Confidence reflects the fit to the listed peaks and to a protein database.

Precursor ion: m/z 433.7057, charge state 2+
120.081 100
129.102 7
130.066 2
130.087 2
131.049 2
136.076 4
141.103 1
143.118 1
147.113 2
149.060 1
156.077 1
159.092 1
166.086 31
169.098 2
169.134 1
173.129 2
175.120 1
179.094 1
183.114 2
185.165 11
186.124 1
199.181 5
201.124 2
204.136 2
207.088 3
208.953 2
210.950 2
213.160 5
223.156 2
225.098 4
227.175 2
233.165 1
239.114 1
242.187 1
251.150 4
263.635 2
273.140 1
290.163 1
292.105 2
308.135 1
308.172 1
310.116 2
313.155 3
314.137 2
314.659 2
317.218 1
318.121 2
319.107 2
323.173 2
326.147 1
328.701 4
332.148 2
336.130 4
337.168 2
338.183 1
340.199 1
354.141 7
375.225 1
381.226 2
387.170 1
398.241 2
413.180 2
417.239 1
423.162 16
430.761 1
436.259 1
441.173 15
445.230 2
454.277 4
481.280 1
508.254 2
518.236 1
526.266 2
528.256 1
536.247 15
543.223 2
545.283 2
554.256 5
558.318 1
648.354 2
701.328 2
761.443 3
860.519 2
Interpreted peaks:
ion	m/z
y1 +F	166.09
y2 +F	313.16
b3 +DTH	354.14
b4 +S	441.17
b5 +L	554.26
b6 +F	701.33
b3-H2O	336.13
b4-H2O	423.16
b5-H2O	536.25
a3	326.15
a4	413.18
a5	526.27
int. SL-CO	173.13
int. SL-H2O	183.11
int. SL	201.12
int. HS-H2O	207.09
int. HS	225.10
int. TH	239.11
int. HSL	338.18
imm(F)	120.08
Possible identities:
1) DTHSLFF, probability 0.80
2) something unlisted, probability 0.20
Neutral mass: 865.397 Da

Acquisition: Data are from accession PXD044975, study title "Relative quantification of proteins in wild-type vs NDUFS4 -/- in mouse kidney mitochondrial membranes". The origin of the sample is Mus musculus. Recorded for this sample: material: kidney mitochondrial membranes; genotype: wild type; health: healthy; time: age 4-5 weeks. Protease for the digest: trypsin. The spectra come from Q Exactive HF, and fragmentation was by HCD.